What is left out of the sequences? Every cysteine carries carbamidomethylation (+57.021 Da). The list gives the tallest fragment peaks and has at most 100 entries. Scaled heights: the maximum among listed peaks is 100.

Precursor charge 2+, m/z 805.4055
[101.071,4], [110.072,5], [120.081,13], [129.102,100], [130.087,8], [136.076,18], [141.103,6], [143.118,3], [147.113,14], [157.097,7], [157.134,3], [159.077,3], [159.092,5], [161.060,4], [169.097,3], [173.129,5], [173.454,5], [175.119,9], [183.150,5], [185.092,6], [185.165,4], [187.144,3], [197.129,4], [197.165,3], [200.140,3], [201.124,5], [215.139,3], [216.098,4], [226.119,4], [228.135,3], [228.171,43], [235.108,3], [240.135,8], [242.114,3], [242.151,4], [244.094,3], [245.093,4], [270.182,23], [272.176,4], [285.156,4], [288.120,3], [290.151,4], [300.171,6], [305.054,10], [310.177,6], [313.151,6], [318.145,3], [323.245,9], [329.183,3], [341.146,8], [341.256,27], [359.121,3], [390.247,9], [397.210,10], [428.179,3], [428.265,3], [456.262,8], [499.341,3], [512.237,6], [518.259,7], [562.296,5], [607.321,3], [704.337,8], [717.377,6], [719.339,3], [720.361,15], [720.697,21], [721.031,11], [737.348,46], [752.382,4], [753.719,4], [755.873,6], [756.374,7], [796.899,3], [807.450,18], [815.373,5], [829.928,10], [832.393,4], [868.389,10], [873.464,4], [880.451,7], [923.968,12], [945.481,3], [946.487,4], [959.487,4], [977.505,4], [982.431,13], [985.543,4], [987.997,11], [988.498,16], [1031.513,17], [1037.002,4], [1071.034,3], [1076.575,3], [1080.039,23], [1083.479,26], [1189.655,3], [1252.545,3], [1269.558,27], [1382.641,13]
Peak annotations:
- 129.102: y1-H2O
- 737.348: y6
- 228.171: b2
- 1269.558: y10
- 341.256: b3
- 1083.479: y9
- 136.076: immonium Y
- 147.113: y1
- 982.431: y8
- 1382.641: y11
- 868.389: y7
- 397.210: y3
- 323.245: b3-H2O
- 341.146: int(PQD)
- 130.087: y1-NH3
- 756.374: y12²⁺+i
- 755.873: y12²⁺
- 512.237: y4
- 310.177: y2
- 159.092: immonium W
- 873.464: b7
- 101.071: immonium Q
- 428.179: int(PQDS)
- 719.339: y6-H2O
- 796.899: precursor-NH3²⁺
- 428.265: int(KIW)
ID: VKIWTNMPQDSYK
Estimated confidence: 0.99
Mods: none | Elemental formula: C73H112N18O21S | Explained intensity: 48% | Bonds covered: 11 of 12 | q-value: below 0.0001 | Precursor neutral mass: 1608.796 Da

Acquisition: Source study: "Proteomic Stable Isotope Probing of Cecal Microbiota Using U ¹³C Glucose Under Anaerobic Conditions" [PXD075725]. Conditions of this sample: organism: mouse cecal microbiota; treatment: 100% U-13C glucose labelling; medium: deoxygenated M9 medium with 0.3 g/L sodium thioglycolate; setting: anaerobic incubation. Digestion enzyme: trypsin. The instrument was Orbitrap Fusion Lumos, and the fragmentation method was HCD.